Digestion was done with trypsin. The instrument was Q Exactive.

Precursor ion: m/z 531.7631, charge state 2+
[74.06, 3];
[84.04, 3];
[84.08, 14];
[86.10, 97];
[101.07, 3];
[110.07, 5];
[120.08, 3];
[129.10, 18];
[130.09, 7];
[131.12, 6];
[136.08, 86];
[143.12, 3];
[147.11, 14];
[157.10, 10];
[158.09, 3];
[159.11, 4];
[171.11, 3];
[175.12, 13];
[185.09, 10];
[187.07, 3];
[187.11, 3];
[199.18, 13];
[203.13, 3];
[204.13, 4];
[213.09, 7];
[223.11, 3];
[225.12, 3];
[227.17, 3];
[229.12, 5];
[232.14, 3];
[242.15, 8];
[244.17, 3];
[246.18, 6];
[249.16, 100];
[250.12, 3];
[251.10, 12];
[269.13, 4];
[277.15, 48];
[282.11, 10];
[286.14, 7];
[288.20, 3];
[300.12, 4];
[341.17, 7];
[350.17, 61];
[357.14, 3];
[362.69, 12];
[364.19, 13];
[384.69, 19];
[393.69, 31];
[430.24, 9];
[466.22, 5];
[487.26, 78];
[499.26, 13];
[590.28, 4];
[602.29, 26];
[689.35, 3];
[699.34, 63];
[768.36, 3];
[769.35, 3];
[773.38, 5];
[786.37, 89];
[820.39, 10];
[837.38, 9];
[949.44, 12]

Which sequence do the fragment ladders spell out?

The neutral mass is 1061.512 Da for the 2+ precursor at m/z 531.7631.

y series, C-terminal end first, starting from the mass of water plus a proton (19.018):
y1 175.12: +156.10 = R
y2 232.14: +57.02 = G
y4 430.24: +198.10 = a mass that would fit P + T
y5 487.26: +57.02 = G
y6 602.29: +115.03 = D
y7 699.34: +97.05 = P
y8 786.37: +87.03 = S
y9 949.44: +163.07 = Y
The last y ion falls 113.08 short of MH+, which corresponds to L/I

From a start of one proton (1.007), the b ions read from the N-terminal end:
b2 277.15: +276.14 = a mass that would fit L/I + Y
b3 364.19: +87.04 = S

These steps get as far as LYSPDG[gap 198.10]GR, leaving the gaps open. I and L are not distinguished.

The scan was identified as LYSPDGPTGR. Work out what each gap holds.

The gap of 198.10 is PT, calculated 198.100.
The whole peptide comes to 1061.514 Da, against 1061.512 measured.

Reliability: 0.99
Interpreted peaks: 249.16: a(2), 86.10: L/I immonium, 786.37: y(8), 136.08: Y immonium, 487.26: y(5), 699.34: y(7), 350.17: y(7)^2, 277.15: b(2), 393.69: y(8)^2, 602.29: y(6), 384.69: y(8)-H2O^2, 175.12: y(1), 364.19: b(3), 251.10: YS internal, 949.44: y(9), 282.11: SPD-H2O internal, 185.09: SP internal, 157.10: SP-CO internal, 430.24: y(4), 213.09: PD internal, 341.17: y(7)-H2O^2, 466.22: y(9)-H2O^2, 300.12: SPD internal, 232.14: y(2), 223.11: YS-CO internal, 74.06: T immonium, 768.36: y(8)-H2O, 357.14: SPDG internal, 158.09: y(1)-NH3, 769.35: y(8)-NH3